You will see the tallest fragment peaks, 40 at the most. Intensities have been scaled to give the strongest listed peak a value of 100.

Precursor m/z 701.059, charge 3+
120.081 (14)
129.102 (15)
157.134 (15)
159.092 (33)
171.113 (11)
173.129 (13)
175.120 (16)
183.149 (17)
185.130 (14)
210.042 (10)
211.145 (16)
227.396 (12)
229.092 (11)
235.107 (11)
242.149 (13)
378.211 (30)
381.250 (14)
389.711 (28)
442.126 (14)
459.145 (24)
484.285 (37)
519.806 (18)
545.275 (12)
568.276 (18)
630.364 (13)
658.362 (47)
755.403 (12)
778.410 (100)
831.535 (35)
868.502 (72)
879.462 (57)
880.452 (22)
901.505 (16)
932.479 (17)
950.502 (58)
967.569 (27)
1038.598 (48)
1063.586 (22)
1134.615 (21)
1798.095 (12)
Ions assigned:
175.120,y(1) +R
568.276,y(4) +EYT
778.410,y(6) +PI
389.711,y(6)++
879.462,y(7) +T
950.502,y(8) +A
1063.586,y(9) +I
1134.615,y(10) +A
545.275,b(5)
658.362,b(6) +L
755.403,b(7) +P
378.211,b(7)++
868.502,b(8) +L
967.569,b(9) +V
484.285,b(9)++
1038.598,b(10) +A
519.806,b(10)++
932.479,y(8)-H2O
630.364,a(6)
157.134,internal AI-CO
171.113,internal VA
183.149,internal LP-CO
185.130,internal AI
211.145,internal LP
381.250,internal PLVA
Peptide matches:
1. KCDVVLPLVAIATPIEYTR [0.99]
Modifications: none | Molecular formula: C96H161N23O27S | Theoretical neutral mass: 2100.1653 Da | Intensity explained: 74% | Backbone bonds with an ion: 11 of 18 | From protein: Bifunctional polymyxin resistance protein ArnA (arnA, Q8XDZ3) | Measured neutral mass: 2100.155 Da | Order not fixed by the main ion series: K1-V5, P14-I15, E16-T18

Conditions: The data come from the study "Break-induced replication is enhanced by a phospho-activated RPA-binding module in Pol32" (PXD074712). Organisms in this study: Escherichia coli and Saccharomyces cerevisiae. Recorded for this sample: material: recombinant Trx-Pol32 RBM (aa 248-264) fusion protein expressed in E. coli; treatment: in vitro kinase reaction with TAP-tagged Cka2. Enzyme: trypsin. Acquisition: HCD on Orbitrap Exploris 480.